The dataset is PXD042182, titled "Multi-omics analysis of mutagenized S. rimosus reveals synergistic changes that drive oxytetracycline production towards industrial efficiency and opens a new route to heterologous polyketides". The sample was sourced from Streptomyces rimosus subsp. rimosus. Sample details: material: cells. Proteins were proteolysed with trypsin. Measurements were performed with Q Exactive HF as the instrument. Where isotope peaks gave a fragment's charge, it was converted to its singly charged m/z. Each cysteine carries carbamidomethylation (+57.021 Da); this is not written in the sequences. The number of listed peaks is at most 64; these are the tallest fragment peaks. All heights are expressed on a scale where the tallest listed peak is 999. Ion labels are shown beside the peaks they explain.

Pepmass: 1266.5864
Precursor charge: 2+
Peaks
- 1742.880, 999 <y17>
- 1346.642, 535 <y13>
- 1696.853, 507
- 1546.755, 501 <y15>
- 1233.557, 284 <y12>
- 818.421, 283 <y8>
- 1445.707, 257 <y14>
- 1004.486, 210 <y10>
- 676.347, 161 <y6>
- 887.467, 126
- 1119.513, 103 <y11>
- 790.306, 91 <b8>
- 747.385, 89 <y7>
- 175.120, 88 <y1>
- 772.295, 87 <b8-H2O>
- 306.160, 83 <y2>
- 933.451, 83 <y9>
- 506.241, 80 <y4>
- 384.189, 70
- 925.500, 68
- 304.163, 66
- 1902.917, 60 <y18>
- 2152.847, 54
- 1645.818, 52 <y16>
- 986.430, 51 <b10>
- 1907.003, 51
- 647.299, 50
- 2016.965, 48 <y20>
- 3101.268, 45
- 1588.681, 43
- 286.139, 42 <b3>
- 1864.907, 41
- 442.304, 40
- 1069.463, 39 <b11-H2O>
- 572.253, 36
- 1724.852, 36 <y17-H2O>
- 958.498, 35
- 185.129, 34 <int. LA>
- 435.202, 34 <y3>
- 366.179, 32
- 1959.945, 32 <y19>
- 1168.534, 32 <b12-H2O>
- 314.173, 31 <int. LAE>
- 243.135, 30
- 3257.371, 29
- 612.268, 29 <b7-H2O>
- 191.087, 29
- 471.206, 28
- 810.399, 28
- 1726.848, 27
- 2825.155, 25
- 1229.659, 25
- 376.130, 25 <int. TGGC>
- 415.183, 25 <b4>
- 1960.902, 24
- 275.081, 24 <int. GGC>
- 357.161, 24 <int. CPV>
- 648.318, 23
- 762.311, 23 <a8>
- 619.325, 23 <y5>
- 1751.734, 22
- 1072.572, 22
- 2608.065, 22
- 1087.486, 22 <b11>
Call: LGDETGGCPVTVLNDADAAGLAEMR (prob. 99%)
Modified residues: only the fixed ones
Formula: C103H170N30O40S2
Monoisotopic mass: 2531.1632 Da
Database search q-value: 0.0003
Precursor neutral mass: 2531.158 Da